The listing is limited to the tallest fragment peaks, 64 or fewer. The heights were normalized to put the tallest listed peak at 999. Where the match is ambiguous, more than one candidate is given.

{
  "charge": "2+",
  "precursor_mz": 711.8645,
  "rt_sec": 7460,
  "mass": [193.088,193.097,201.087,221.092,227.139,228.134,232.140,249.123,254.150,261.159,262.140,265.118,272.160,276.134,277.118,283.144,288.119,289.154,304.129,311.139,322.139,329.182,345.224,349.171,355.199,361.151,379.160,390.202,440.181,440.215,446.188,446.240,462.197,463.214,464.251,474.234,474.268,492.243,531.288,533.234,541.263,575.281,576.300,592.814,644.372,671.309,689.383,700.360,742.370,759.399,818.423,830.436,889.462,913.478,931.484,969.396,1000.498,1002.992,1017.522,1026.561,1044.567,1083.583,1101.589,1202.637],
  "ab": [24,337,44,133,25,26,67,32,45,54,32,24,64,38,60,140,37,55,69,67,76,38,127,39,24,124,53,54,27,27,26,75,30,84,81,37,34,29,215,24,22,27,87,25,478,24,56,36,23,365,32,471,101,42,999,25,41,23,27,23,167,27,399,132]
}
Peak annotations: y2 at 232.140, y3 at 345.224, y4 at 474.268, y5 at 531.288, y6 at 644.372, y7 at 759.399, y8 at 830.436, y9 at 931.484, y10 at 1044.567, y11 at 1101.589, y12 at 1202.637, b2 at 221.092, b3 at 322.139, b4 at 379.160, b5 at 492.243, y7-NH3 at 742.370, y9-H2O at 913.478, y10-H2O at 1026.561, y11-H2O at 1083.583, y12-H2O++ at 592.814, b3-H2O at 304.129, b4-H2O at 361.151, b5-H2O at 474.234, b6-H2O at 575.281, a2 at 193.097, a5 at 464.251, internal-TGL-H2O at 254.150, internal-YT at 265.118, internal-TGL at 272.160, internal-TAD at 288.119
Possible peptides:
1) GYTGLTADLGELGR, 0.99
Calculated monoisotopic mass: 1421.7151 Da; Precursor error: -0.4 ppm; Cleavages seen: 11 of 13; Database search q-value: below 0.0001; Neutral mass: 1421.714 Da; Residues whose order the peaks leave open: G1-Y2, G13-R14

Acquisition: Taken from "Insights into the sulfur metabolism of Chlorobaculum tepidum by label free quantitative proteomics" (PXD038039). In terms of species, the sample is from Chlorobaculum tepidum TLS. The sample: material: whole cell lysate; time: 40 hours post incubation. Digestion enzyme: trypsin. Acquired with HCD fragmentation.